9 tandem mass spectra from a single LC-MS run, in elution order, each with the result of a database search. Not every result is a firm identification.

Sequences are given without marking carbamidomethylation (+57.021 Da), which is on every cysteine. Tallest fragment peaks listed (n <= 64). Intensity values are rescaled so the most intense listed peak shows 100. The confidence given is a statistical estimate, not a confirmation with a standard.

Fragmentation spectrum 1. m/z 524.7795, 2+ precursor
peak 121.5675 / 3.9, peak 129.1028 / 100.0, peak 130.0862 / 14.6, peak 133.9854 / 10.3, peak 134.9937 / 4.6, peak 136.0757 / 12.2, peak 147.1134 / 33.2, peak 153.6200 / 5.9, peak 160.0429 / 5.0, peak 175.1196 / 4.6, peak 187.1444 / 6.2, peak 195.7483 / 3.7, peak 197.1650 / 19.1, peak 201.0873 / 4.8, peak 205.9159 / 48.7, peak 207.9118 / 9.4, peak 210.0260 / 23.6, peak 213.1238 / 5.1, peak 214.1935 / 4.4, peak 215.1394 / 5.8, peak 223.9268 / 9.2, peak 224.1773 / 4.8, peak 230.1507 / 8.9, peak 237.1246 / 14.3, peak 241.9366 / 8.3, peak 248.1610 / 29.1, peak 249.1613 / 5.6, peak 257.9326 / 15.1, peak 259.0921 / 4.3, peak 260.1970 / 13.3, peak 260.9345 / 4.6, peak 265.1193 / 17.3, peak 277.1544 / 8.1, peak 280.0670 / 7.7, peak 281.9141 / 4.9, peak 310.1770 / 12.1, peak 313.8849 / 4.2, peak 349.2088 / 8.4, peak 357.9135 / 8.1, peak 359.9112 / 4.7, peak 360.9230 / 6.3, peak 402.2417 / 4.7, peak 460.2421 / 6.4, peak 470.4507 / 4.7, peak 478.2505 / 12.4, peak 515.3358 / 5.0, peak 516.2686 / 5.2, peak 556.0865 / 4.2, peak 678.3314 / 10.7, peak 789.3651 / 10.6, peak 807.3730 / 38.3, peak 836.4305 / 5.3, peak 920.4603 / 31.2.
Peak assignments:
m/z 147.1134: y1 +K
m/z 248.1610: y2 +T
m/z 349.2088: y3 +T
m/z 478.2505: y4 +E
m/z 678.3314: y6 +AE
m/z 807.3730: y7 +E
m/z 920.4603: y8 +I
m/z 129.1028: y1-H2O
m/z 130.0862: y1-NH3
m/z 230.1507: y2-H2O
m/z 460.2421: y4-H2O
m/z 789.3651: y7-H2O
m/z 224.1773: b2-H2O
m/z 213.1238: b4-NH3++
m/z 277.1544: b5-H2O++
m/z 214.1935: a2
m/z 516.2686: prec-NH3++
Possible identities: {"KIEAEETTK": "confident"}
Modifications: none; Precursor mass error: -0.3 ppm; Measured neutral mass: 1047.544 Da

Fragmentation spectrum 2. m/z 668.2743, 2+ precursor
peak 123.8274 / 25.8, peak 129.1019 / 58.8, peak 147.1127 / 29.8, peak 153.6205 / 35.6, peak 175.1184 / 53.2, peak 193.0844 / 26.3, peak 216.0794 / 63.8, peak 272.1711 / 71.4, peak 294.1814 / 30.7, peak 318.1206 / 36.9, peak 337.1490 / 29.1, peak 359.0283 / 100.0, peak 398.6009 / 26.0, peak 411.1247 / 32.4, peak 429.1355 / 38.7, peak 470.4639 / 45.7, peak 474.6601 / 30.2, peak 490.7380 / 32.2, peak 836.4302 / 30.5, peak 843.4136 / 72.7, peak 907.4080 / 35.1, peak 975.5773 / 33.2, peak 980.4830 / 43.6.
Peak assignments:
m/z 175.1184: y1 +R
m/z 272.1711: y2 +P
m/z 907.4080: y7
m/z 429.1355: b3 +CMH
m/z 843.4136: y7-CH4SO
m/z 411.1247: b3-H2O
Possible identities: {"CMHCINTM(ox)PR": "probable"}
Modifications: oxidation on M8; Precursor mass error: -0.9 ppm; Measured neutral mass: 1334.534 Da

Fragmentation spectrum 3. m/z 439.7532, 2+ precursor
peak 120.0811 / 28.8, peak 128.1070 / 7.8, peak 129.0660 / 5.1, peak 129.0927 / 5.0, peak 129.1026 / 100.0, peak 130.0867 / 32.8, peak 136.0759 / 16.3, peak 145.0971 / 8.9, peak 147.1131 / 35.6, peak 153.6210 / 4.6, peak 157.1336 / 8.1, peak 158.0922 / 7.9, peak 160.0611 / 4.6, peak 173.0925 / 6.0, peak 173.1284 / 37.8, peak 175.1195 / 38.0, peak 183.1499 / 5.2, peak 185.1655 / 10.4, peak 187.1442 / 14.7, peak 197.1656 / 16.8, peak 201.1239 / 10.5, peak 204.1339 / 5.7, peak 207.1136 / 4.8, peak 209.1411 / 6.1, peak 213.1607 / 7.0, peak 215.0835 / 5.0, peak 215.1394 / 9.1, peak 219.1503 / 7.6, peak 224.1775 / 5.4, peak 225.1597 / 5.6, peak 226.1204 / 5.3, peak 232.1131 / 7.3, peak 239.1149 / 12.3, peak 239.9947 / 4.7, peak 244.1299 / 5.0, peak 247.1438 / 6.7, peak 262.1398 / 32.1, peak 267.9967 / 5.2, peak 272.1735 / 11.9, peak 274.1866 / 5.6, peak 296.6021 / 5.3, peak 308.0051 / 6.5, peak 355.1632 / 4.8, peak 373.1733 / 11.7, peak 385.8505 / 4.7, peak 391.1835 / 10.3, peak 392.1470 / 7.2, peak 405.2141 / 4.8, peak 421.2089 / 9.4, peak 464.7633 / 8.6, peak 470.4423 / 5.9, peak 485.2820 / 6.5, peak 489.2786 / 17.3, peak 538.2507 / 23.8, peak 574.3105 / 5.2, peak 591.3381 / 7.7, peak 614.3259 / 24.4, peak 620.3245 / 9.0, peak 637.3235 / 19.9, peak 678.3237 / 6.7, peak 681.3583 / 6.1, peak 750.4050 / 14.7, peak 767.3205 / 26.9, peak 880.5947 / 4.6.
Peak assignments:
m/z 147.1131: y1 +K
m/z 262.1398: y2 +D
m/z 391.1835: y3 +E
m/z 538.2507: y4 +F
m/z 637.3235: y5 +V
m/z 750.4050: y6 +L
m/z 129.1026: y1-H2O
m/z 130.0867: y1-NH3
m/z 244.1299: y2-H2O
m/z 373.1733: y3-H2O
m/z 224.1775: b2-H2O
m/z 225.1597: b2-NH3
m/z 392.1470: internal-FED
m/z 120.0811: immonium F
Possible identities: {"KLVFEDK": "confident"}
Modifications: none; Precursor mass error: +1.1 ppm; Measured neutral mass: 877.492 Da

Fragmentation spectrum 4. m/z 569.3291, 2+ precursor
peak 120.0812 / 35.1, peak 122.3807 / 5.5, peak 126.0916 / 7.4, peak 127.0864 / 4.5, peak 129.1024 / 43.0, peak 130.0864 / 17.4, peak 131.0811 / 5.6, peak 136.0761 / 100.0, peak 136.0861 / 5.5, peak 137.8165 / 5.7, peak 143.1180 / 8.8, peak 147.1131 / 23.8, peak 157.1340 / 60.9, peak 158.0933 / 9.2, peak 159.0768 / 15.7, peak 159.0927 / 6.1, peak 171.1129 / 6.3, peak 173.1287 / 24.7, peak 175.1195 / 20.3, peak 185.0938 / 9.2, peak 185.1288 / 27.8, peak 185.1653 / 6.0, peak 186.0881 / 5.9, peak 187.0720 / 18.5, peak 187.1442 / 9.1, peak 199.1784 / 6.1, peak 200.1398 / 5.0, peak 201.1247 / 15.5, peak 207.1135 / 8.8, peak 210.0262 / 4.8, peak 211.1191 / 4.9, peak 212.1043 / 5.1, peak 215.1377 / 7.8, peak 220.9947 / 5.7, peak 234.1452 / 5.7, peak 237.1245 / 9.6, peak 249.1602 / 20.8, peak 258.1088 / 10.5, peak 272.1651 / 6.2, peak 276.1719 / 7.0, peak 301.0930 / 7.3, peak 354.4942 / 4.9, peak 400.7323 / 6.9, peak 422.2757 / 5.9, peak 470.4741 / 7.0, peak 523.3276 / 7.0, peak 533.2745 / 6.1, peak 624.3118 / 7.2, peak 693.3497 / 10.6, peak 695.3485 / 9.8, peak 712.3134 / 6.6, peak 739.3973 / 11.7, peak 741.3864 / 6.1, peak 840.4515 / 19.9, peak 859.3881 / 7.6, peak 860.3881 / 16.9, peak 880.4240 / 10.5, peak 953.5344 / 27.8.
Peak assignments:
m/z 147.1131: y1 +K
m/z 422.2757: y3 +FK
m/z 523.3276: y4 +T
m/z 739.3973: y6 +TD
m/z 840.4515: y7 +T
m/z 953.5344: y8 +L
m/z 185.1288: b2 +AI
m/z 129.1024: y1-H2O
m/z 130.0864: y1-NH3
m/z 157.1340: a2
m/z 120.0812: immonium F
Possible identities: {"AILTTDTFKK": "probable"}
Modifications: none; Precursor mass error: -0.4 ppm; Measured neutral mass: 1136.644 Da

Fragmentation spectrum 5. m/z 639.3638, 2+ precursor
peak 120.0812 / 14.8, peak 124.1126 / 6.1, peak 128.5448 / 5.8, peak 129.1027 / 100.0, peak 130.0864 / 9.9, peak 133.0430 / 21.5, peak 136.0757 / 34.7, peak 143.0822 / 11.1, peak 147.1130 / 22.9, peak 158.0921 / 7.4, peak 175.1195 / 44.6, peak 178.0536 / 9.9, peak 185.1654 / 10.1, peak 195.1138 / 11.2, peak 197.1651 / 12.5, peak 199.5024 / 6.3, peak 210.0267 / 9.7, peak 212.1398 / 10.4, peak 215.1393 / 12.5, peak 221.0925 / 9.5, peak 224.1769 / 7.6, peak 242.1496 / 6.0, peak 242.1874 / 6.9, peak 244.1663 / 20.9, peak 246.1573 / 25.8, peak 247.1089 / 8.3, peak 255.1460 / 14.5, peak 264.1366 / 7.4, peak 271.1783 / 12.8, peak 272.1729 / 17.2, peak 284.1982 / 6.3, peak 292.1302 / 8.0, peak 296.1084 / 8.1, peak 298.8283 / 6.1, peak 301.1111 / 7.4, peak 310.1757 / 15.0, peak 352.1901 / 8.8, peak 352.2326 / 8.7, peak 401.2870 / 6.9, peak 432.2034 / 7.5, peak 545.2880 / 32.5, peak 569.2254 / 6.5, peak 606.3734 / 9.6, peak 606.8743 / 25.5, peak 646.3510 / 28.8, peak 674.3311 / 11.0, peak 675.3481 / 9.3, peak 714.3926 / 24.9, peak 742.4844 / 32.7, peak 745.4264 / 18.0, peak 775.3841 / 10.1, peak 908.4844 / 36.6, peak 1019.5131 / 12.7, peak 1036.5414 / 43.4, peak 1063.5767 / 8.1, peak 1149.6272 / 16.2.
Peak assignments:
m/z 175.1195: y1 +R
m/z 246.1573: y2 +A
m/z 646.3510: y6
m/z 745.4264: y7 +V
m/z 908.4844: y8 +Y
m/z 1036.5414: y9 +Q
m/z 1149.6272: y10 +I
m/z 242.1874: b2 +KI
m/z 158.0921: y1-NH3
m/z 1019.5131: y9-NH3
m/z 224.1769: b2-H2O
m/z 352.2326: b3-H2O
m/z 136.0757: immonium Y
Possible identities: {"KIQYVTGIEAR": "confident"}
Modifications: none; Precursor mass error: -0.7 ppm; Measured neutral mass: 1276.713 Da

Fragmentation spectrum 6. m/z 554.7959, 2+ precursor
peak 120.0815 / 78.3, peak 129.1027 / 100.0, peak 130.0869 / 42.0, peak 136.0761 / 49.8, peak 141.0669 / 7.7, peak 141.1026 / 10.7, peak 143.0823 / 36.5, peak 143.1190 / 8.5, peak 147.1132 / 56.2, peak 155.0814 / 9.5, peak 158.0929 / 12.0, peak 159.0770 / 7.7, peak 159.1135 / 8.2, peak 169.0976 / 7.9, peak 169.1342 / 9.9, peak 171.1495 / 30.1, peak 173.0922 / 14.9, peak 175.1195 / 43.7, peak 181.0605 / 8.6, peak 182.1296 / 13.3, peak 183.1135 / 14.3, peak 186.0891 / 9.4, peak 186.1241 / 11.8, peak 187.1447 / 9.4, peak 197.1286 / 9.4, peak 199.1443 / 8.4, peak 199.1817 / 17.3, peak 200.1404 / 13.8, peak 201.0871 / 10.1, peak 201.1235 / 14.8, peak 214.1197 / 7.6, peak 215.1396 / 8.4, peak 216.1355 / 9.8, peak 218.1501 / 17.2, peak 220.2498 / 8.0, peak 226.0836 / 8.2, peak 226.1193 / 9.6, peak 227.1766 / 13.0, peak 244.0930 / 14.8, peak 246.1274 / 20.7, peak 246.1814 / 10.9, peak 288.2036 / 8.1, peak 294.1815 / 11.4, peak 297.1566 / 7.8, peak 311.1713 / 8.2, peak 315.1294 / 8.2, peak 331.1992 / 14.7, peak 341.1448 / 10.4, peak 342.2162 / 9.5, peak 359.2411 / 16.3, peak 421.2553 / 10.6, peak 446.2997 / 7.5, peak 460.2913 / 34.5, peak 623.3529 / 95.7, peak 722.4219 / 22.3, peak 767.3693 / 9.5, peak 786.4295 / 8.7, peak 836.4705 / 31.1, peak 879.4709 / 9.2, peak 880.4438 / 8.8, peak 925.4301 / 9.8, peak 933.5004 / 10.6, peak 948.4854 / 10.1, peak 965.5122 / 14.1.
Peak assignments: -
Possible identities: none found
Measured neutral mass: 1107.577 Da

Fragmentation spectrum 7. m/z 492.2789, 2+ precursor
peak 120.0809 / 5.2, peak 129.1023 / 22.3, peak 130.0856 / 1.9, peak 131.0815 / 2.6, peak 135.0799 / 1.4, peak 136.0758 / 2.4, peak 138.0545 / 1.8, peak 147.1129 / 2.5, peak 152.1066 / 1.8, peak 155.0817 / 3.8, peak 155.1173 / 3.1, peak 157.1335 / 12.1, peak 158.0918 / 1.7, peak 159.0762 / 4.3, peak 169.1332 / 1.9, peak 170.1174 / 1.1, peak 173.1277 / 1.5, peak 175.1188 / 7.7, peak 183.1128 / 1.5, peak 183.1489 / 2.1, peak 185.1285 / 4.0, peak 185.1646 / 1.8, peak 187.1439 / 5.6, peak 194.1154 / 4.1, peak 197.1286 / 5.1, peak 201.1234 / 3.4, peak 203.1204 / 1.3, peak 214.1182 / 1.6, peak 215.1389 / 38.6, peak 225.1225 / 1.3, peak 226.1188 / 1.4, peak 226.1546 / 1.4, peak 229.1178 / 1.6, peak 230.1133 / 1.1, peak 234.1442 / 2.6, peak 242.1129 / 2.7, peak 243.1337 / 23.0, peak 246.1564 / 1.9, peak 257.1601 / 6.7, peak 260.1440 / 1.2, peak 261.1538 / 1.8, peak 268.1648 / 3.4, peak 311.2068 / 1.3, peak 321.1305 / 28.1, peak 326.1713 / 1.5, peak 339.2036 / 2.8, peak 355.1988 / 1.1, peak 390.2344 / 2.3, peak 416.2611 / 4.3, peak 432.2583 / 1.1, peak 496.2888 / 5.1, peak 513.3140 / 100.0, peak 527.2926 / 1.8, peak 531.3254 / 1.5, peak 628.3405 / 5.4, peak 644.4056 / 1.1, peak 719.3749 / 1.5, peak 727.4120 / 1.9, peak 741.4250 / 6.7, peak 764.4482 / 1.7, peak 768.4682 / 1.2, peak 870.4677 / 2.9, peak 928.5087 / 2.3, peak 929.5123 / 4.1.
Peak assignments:
m/z 175.1188: y1 +R
m/z 246.1564: y2 +A
m/z 513.3140: y5 +APV
m/z 257.1601: y5++
m/z 628.3405: y6 +D
m/z 741.4250: y7 +L
m/z 870.4677: y8 +E
m/z 243.1337: b2 +LE
m/z 158.0918: y1-NH3
m/z 496.2888: y5-NH3
m/z 225.1225: b2-H2O
m/z 215.1389: a2
m/z 169.1332: internal-PV-CO
m/z 197.1286: internal-PV
m/z 201.1234: internal-LD-CO
m/z 229.1178: internal-LD
m/z 268.1648: internal-APV
m/z 339.2036: internal-APVA
Possible identities: {"LELDAPVAR": "likely", "LELDPAVAR": "unlikely"}
The order of two neighbouring residues is in doubt.
Measured neutral mass: 982.543 Da

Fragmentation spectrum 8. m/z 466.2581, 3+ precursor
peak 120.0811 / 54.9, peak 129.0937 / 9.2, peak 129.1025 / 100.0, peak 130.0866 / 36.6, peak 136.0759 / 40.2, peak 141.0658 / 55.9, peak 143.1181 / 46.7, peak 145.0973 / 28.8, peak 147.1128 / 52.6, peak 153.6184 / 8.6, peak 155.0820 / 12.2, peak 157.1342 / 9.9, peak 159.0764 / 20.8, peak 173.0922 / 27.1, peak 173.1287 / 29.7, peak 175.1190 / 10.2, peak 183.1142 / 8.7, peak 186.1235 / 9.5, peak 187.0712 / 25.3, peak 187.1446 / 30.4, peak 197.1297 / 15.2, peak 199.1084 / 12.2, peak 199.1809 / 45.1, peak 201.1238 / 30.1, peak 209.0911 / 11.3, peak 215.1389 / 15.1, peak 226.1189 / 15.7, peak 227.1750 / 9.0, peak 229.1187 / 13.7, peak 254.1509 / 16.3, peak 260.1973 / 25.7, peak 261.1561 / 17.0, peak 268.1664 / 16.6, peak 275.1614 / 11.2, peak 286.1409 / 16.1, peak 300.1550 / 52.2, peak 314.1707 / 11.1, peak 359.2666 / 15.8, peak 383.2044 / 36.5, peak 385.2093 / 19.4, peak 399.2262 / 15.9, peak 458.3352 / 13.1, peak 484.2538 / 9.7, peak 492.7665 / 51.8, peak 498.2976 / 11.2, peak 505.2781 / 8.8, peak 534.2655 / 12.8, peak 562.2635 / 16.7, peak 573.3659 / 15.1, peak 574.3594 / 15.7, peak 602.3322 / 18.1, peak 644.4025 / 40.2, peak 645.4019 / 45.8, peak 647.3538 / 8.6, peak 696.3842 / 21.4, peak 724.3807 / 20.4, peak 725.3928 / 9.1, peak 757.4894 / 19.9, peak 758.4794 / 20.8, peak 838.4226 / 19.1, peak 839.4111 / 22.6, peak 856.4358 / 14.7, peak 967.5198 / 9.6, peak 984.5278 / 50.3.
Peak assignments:
m/z 147.1128: y1 +K
m/z 261.1561: y2 +N
m/z 505.2781: y4 +PF
m/z 602.3322: y5 +P
m/z 984.5278: y8 +PER
m/z 492.7665: y8++
m/z 187.0712: b2 +AD
m/z 300.1550: b3 +L
m/z 129.1025: y1-H2O
m/z 130.0866: y1-NH3
m/z 484.2538: y8-NH3++
m/z 159.0764: a2
m/z 383.2044: internal-PER
m/z 724.3807: internal-PERPPF
m/z 120.0811: immonium F
Possible identities: {"ADLIPERPPFNK": "probable"}
Modifications: none; Precursor mass error: +1.0 ppm; Measured neutral mass: 1395.752 Da

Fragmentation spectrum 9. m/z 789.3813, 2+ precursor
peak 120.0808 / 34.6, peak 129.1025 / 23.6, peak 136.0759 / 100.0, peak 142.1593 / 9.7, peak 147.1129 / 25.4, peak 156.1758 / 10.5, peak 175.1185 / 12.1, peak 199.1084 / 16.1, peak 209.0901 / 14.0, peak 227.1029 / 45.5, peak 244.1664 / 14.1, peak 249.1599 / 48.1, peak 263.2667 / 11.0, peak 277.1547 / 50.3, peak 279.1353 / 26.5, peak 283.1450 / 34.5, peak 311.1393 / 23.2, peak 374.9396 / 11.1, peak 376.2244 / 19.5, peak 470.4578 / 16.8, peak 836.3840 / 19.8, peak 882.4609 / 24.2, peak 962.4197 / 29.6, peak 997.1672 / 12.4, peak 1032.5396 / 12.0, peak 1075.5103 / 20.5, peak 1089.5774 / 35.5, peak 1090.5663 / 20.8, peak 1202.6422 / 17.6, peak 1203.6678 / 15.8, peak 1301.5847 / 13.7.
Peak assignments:
m/z 147.1129: y1 +K
m/z 244.1664: y2 +P
m/z 962.4197: y8
m/z 1075.5103: y9 +I
m/z 277.1547: b2 +YL
m/z 129.1025: y1-H2O
m/z 249.1599: a2
m/z 136.0759: immonium Y
Possible identities: {"YLPEISCELDNPK": "probable"}
Modifications: only the fixed ones; Precursor mass error: +2.4 ppm; Measured neutral mass: 1576.748 Da

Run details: Sample details: organism: Clostridium kluyveri-dominated enrichment culture; material: cell pellet; medium: mineral medium. Digestion was done with trypsin. MS2 spectra: HCD, acquired on Q Exactive.